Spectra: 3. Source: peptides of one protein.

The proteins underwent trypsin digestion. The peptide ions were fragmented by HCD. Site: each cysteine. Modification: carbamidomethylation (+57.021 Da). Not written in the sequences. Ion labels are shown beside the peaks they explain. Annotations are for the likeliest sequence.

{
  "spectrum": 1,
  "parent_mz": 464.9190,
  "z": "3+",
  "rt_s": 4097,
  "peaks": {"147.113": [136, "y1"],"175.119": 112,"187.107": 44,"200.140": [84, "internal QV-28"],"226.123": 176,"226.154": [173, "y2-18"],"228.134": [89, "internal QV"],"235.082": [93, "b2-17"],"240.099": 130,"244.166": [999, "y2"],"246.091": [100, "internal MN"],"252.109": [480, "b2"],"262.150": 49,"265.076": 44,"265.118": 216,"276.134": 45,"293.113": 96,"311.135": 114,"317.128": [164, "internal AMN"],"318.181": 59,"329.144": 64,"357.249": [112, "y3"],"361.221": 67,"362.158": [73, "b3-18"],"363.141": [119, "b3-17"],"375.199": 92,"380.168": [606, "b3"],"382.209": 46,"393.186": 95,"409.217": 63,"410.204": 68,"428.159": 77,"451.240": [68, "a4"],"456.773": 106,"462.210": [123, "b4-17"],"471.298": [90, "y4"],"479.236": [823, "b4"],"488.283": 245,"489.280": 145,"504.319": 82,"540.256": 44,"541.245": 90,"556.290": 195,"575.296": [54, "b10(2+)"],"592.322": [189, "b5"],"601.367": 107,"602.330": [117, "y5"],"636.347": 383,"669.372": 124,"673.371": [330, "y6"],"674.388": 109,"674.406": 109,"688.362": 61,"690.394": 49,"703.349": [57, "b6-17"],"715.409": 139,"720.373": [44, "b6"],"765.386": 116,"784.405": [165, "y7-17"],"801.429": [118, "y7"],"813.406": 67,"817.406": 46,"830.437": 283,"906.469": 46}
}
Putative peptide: NHQVLQAMNLPK (prob. 99%)
Probably mixed in: YEFQVSR/2 at m/z 464.73, with 175.119 y1, 262.150 y2, 293.113 b2, 361.221 y3, 489.280 y4, 636.347 y5, 765.386 y6

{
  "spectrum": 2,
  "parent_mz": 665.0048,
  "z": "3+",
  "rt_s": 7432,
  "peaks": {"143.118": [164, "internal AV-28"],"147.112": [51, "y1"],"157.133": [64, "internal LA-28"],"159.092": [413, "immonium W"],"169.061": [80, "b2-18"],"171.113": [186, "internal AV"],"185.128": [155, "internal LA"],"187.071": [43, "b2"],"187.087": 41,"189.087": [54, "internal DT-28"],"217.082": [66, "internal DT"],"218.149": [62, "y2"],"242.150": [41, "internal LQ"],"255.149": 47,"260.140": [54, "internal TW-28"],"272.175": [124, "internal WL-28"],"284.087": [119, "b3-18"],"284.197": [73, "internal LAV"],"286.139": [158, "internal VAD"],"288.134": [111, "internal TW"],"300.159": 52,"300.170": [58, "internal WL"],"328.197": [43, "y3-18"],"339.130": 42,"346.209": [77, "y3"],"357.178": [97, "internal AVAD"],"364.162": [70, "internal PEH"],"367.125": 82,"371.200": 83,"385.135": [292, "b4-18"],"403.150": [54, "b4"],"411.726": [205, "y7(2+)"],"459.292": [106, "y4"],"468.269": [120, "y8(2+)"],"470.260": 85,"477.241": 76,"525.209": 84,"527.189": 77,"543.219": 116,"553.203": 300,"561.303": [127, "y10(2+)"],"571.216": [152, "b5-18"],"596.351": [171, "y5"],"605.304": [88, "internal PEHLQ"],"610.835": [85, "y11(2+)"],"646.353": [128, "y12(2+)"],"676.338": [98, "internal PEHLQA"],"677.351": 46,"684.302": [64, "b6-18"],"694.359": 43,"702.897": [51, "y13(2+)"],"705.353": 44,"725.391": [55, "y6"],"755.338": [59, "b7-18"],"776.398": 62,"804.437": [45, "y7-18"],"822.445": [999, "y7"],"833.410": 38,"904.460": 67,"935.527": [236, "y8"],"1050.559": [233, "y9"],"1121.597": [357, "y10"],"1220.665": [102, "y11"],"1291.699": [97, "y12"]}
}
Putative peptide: EGDTWLAVADLPEHLQAK (prob. 99%)

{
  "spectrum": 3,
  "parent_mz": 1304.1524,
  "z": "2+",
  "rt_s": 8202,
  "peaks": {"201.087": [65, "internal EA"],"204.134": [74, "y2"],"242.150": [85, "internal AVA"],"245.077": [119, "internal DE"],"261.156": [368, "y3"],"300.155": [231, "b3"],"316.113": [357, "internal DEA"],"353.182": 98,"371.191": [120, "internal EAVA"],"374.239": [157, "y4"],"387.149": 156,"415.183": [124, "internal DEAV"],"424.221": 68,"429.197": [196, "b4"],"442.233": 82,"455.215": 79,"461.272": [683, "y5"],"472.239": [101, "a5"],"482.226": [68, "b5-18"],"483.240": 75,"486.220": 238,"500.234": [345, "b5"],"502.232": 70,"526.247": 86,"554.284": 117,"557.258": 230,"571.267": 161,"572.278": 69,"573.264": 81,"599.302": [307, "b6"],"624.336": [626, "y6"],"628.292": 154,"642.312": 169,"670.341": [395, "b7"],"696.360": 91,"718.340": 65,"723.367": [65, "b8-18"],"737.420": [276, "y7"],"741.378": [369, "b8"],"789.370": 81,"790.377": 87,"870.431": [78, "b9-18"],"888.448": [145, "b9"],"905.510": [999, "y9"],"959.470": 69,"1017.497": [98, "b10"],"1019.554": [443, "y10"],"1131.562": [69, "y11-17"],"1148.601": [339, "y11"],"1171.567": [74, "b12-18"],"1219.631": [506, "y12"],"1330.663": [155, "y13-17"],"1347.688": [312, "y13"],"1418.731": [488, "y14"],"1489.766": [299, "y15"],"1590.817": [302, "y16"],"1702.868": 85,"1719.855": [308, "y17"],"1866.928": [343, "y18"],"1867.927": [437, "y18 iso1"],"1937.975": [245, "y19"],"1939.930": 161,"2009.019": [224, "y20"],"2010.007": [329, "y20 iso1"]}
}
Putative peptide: ALDEAVAAFETAAQAENPALYSLGGK (prob. 99%)

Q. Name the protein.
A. Cytochrome C biogenesis protein (B9G79_10845, A0A1Z3N992, Bdellovibrio bacteriovorus).

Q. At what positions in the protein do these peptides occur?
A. NHQVLQAMNLPK (85-96), EGDTWLAVADLPEHLQAK (162-179), ALDEAVAAFETAAQAENPALYSLGGK (206-231).

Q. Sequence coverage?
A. A total of 56 of 546 residues (10%).